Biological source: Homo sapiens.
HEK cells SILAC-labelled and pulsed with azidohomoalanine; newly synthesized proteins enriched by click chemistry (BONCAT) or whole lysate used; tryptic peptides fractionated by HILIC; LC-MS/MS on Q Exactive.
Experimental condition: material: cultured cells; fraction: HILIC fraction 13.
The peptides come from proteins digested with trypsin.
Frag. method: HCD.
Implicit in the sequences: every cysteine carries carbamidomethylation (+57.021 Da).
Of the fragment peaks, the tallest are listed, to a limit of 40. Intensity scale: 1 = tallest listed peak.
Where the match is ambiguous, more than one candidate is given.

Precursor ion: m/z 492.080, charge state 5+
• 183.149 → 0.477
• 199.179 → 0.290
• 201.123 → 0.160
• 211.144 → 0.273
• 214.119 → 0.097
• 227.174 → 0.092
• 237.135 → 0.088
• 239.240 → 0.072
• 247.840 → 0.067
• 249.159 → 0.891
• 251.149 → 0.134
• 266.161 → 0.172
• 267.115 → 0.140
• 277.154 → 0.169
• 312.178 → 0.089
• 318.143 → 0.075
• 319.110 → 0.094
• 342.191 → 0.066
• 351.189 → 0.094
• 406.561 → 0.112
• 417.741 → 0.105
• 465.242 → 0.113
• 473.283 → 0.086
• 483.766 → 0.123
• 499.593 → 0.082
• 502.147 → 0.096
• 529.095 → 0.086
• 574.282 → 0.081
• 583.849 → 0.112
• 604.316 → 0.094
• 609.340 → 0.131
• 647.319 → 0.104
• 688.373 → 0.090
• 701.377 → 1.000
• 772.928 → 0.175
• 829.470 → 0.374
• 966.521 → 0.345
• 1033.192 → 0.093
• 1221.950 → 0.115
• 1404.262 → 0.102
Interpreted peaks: y4 = 473.28, y5 = 604.32, y6 = 701.38, y6²⁺ = 351.19, y7 = 829.47, y8 = 966.52, y8²⁺ = 483.77, b2 = 277.15, a2 = 249.16, PL-CO internal = 183.15, LL-CO internal = 199.18, IS internal = 201.12, PL internal = 211.14, LL internal = 227.17, VH internal = 237.14, HI internal = 251.15, HK internal = 266.16, LDVH internal = 465.24
Assignment: YISQPPLLLDVHIHKPMLNAR as its M+1 isotope
Probability correct: 90%
Other candidates: -
PTMs: none | Elemental formula: C113H183N31O28S | Share of listed intensity explained: 69% | Cleavages seen: 6 of 20 | Protein: ER degradation-enhancing alpha-mannosidase-like protein 3 (EDEM3, Q9BZQ6) | Residues: 325-345 | Taxon: Homo sapiens | Neutral mass: 2455.364 Da (M+1 peak) | Residues the ladder does not order: Y1-I2, S3-I13, L18-R21